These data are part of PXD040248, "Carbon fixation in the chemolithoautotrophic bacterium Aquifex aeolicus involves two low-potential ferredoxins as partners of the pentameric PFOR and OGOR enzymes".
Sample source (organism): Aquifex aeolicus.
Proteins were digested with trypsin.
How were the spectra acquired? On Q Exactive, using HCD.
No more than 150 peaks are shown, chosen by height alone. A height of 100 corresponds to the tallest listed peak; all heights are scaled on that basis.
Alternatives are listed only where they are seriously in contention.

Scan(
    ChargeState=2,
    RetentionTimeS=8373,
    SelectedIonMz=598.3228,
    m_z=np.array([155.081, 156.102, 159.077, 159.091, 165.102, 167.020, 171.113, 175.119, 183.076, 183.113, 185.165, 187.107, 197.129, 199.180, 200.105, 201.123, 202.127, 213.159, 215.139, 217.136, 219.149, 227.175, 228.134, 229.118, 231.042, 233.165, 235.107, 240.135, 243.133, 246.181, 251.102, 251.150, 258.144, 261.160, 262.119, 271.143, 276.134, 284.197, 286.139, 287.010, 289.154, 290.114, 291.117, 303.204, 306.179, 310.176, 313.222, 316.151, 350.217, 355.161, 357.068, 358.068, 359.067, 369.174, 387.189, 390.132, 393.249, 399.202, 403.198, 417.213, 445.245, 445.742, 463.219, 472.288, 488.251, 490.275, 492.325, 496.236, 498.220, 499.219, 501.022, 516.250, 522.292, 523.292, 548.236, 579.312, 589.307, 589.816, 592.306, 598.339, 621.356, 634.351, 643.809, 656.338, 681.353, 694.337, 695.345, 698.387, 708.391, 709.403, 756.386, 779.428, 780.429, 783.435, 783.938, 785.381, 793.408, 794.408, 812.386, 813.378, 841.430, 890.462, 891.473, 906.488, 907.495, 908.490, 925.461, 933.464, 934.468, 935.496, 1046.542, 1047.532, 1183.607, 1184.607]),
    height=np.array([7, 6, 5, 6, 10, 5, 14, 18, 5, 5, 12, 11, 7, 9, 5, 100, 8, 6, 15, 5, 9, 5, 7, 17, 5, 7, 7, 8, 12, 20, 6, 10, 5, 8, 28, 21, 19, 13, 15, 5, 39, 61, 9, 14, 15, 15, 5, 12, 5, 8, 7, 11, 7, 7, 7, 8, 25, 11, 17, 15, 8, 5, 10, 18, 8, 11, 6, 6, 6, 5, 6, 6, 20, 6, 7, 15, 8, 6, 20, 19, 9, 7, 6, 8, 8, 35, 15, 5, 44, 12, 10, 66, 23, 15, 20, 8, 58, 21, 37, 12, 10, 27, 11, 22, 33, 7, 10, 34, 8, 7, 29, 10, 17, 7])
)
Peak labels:
246.181 y2 +VK
393.249 y3 +F
522.292 y4 +E
621.356 y5 +V
708.391 y6 +S
779.428 y7 +A
907.495 y8 +Q
289.154 b2 +[Formyl]-IF
417.213 b3 +Q
488.251 b4 +A
890.462 y8-NH3
445.245 y8-H2O++
271.143 b2-H2O
399.202 b3-H2O
656.338 b6-H2O
785.381 b7-H2O
261.160 a2
240.135 internal ASV-H2O
258.144 internal ASV
316.151 internal SVE
387.189 internal ASVE
463.219 internal SVEF
445.742 y8-H2O++ iso1
523.292 y4 iso1
780.429 y7 iso1
891.473 y8-NH3 iso1
Interpretation: [Formyl]-IFQASVEFVK
Chance of being right: 0.80
Close rivals: anything else, probability 0.20
Precursor neutral mass: 1194.631 Da